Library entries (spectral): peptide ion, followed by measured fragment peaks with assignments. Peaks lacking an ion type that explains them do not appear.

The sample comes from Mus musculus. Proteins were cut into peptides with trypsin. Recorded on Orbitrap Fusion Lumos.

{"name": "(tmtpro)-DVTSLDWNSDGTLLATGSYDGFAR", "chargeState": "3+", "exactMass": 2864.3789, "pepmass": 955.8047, "ions": [[120.080,22,"immonium F"],[136.075,32,"immonium Y"],[158.092,8,"y1-NH3"],[159.091,100,"immonium W"],[175.118,42,"y1"],[305.213,18,"intact tag"],[420.240,12,"b1"],[450.245,41,"y4"],[519.307,7,"b2"],[620.355,13,"b3"],[689.377,10,"b4-H2O"],[707.389,15,"b4"],[802.454,7,"b5-H2O"],[820.473,14,"b5"],[872.384,11,"y8"],[935.498,64,"b6"],[973.439,9,"y9"],[1044.470,18,"y10"],[1157.557,18,"y11"]]}
Confidence: 99%

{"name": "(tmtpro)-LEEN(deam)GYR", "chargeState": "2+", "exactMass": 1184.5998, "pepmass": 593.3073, "ions": [[112.087,3,"immonium R-NH3"],[136.075,17,"immonium Y"],[158.092,10,"y1-NH3"],[175.118,27,"y1"],[305.214,29,"intact tag"],[321.154,4,"y2-NH3"],[378.176,10,"y3-NH3"],[395.203,100,"y3"],[418.297,7,"b1"],[492.220,7,"y4-H2O"],[493.202,3,"y4-NH3"],[510.229,23,"y4"],[547.340,6,"b2"],[676.383,7,"b3"],[791.408,3,"b4"]]}
Confidence: 98%

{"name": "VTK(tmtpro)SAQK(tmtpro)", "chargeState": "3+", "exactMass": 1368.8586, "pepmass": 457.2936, "ions": [[226.163,5,"y1++"],[269.124,7,"internal-SAQ-H2O"],[287.134,6,"internal-SAQ"],[305.214,61,"intact tag"],[451.319,100,"y1"],[561.367,19,"y2-H2O"],[562.351,42,"y2-NH3"],[579.377,33,"y2"],[633.424,16,"b3"],[650.414,23,"y3"],[702.446,21,"b4-H2O"],[720.456,15,"b4"],[737.446,28,"y4"]]}
Confidence: 95%